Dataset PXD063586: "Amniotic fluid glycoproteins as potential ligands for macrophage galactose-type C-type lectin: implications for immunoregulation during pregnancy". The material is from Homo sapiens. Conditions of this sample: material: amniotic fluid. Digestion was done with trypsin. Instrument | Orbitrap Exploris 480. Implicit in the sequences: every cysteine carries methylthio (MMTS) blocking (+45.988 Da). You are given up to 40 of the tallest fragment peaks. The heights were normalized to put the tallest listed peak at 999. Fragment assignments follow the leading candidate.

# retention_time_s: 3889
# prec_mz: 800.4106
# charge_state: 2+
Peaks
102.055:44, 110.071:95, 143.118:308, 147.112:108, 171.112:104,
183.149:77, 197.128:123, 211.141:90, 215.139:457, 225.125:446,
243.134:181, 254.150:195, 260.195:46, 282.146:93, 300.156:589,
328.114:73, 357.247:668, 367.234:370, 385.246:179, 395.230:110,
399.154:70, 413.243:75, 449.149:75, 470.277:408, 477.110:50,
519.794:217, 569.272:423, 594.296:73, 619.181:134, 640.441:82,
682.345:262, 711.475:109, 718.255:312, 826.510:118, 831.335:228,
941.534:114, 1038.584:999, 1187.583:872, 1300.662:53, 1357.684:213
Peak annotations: 1038.584 (y10) | 1187.583 (y11) | 357.247 (y3) | 300.156 (b3) | 215.139 (a2) | 225.125 (b2-H2O) | 143.118 (internal LG-CO) | 519.794 (y10++) | 1357.684 (y13) | 243.134 (b2) | 385.246 (a4) | 826.510 (y8) | 941.534 (y9) | 395.230 (b4-H2O) | 711.475 (y7) | 147.112 (y1) | 171.112 (internal LG) | 282.146 (b3-H2O) | 640.441 (y6) | 413.243 (b4) | 594.296 (y11++) | 328.114 (internal PDD) | 399.154 (internal PDDA) | 1300.662 (y12) | 477.110 (internal CPDD) | 260.195 (y2) | 102.055 (a1)
Peptide matches: {"ELGICPDDAAVIPIK": "secure"}
Formula: C70H118N16O22S2
Monoisotopic mass: 1598.8048 Da
Precursor error: +1.2 ppm
Bonds covered: 11 of 14
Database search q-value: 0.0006
From protein: Prolactin-inducible protein (PIP, P12273)
Protein positions: 119-133
Residues whose order the peaks leave open: E1-L2, A10-I12